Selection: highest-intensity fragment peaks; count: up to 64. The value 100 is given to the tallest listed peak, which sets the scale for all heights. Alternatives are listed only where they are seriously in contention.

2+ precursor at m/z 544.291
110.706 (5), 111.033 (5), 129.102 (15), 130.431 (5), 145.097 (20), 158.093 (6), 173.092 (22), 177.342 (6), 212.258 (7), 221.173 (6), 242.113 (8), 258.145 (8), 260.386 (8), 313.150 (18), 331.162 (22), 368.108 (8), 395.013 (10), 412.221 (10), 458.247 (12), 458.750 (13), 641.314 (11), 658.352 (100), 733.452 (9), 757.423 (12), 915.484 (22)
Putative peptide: TASAVPNK[Carboxymethyl]NK, 35%
Assigned peaks:
m/z 658.352: y5
m/z 757.423: y6
m/z 915.484: y8
m/z 458.247: y8++
m/z 173.092: b2
m/z 331.162: b4
m/z 641.314: b7
m/z 129.102: y1-H2O
m/z 242.113: b3-H2O
m/z 313.150: b4-H2O
m/z 412.221: b5-H2O
m/z 145.097: a2
m/z 258.145: int. SAV
m/z 458.750: y8++ 13C

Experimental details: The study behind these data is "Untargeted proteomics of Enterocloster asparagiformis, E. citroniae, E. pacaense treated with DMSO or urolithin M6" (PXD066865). Experimental condition: material: cell lysate; treatment: vehicle (DMSO); time: 4 h. The protein sample was treated with trypsin for digestion. Acquisition was done on Orbitrap Fusion.